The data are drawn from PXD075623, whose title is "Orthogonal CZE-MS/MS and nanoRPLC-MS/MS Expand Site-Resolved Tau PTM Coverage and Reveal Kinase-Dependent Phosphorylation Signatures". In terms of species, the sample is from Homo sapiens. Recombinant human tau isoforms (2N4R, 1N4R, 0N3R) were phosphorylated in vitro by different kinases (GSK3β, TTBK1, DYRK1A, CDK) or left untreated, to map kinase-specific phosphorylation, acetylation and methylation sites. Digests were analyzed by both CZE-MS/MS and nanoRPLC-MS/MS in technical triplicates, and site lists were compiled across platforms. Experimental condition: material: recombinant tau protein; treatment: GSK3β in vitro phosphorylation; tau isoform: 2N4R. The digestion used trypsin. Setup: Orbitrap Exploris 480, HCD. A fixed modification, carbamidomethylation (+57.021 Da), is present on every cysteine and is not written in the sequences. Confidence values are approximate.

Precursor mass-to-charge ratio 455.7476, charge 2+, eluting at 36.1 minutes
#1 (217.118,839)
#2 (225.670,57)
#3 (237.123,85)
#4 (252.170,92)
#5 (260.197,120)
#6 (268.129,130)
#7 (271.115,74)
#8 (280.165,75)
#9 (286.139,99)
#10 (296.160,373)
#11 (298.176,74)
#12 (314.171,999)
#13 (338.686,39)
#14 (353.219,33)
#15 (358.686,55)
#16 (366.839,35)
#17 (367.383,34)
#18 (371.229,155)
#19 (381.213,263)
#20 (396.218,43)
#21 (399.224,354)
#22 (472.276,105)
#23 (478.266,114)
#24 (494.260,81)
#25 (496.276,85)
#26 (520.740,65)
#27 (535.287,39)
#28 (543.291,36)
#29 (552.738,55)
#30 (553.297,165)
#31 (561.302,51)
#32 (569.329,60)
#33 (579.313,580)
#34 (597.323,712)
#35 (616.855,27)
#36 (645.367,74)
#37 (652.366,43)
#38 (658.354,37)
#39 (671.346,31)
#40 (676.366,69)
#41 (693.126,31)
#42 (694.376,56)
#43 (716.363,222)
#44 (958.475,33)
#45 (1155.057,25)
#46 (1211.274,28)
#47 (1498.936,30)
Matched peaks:
ion	m/z
y(2)+	217.12
b(3)-H2O+	268.13
internal PSL-H2O	280.17
b(3)+	286.14
y(3)-H2O+	296.16
internal PSL	298.18
y(3)+	314.17
a(4)+	371.23
b(4)-H2O+	381.21
b(4)+	399.22
b(5)-H2O+	478.27
y(5)-H2O+	494.26
b(5)+	496.28
a(6)+	569.33
b(6)-H2O+	579.31
b(6)+	597.32
b(7)-H2O+	676.37
b(7)+	694.38
First choice: TPSLPTPPT (confidence 95%)
Elemental formula: C41H67N9O14
Matched intensity: 74%
Backbone bonds with an ion: 5 of 8
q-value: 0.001
Organism: Homo sapiens
Observed mass: 909.481 Da
Specificity: one end was not made by the enzyme
Order not shown by the fragments: T1-S3, P8-T9